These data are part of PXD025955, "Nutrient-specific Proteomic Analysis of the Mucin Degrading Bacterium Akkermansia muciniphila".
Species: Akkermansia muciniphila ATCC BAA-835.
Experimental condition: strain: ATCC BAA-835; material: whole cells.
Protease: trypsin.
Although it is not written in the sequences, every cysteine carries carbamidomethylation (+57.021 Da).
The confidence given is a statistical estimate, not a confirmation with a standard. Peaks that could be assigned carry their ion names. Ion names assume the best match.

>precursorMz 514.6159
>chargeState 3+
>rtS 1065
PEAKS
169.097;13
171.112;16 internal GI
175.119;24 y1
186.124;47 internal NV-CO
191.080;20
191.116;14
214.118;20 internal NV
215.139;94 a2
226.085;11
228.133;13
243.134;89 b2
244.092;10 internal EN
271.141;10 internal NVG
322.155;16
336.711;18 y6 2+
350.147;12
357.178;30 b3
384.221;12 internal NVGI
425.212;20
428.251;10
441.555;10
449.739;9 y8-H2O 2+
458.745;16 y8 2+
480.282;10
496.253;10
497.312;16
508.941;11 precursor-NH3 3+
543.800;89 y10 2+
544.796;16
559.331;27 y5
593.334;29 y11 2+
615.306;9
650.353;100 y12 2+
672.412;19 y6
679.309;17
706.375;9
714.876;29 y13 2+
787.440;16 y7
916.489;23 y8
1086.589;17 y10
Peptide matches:
1. LENVGIEDLGQAKR	99%
Modifications: none
Monoisotopic mass: 1540.8209 Da
Share of listed intensity explained: 77%
Cleavages seen: 9 of 13
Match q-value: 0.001
Source protein: Chaperonin GroEL (groEL, B2UKV8)
Position in protein: 308-321
Precursor neutral mass: 1540.826 Da